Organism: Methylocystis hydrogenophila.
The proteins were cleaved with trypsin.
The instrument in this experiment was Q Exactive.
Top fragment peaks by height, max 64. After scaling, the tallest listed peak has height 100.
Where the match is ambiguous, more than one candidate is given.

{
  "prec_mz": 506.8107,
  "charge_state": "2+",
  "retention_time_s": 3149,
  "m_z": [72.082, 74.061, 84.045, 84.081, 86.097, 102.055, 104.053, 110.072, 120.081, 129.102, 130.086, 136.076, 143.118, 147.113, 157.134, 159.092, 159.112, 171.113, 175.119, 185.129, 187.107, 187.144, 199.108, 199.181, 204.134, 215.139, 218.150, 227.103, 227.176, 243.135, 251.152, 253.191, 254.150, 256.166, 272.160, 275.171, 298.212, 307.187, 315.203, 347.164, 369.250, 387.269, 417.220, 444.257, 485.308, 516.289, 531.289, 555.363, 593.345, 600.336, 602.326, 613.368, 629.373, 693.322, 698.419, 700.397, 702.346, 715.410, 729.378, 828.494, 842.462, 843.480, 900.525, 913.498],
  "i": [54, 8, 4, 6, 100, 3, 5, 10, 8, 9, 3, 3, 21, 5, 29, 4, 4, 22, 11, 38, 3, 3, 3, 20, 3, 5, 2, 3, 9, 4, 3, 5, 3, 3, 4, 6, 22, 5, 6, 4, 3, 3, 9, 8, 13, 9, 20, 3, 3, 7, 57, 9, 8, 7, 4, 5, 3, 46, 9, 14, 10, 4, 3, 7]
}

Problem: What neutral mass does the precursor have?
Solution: 1011.607 Da, calculated as (m/z − 1.00728) × 2.

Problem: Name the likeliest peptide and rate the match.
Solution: ALIIASPTAR
Probability correct: 0.99
Also possible: -

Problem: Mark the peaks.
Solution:
immonium T: 74.06
immonium L/I: 86.10
a2: 157.13
internal PT-CO: 171.11
y1: 175.12
b2: 185.13
internal PT: 199.11
internal LI-CO: 199.18
internal LI: 227.18
internal IAS-H2O: 254.15
internal IAS: 272.16
b3: 298.21
y4: 444.26
y5: 531.29
y6: 602.33
y7: 715.41
y8: 828.49

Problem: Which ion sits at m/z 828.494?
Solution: m/z 828.494 is assigned as y8, that is, the last 8 residues (IIASPTAR), charge 1+.

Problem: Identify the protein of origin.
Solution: Glycerol dehydrogenase (F7D13_06660, A0ABX6EGD3, Methylocystis rosea), residues 34 to 43; the same sequence is also encoded elsewhere (other genes: 1).

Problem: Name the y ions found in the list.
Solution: y1, y4, y5, y6, y7 and y8.

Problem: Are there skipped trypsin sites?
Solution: No, none.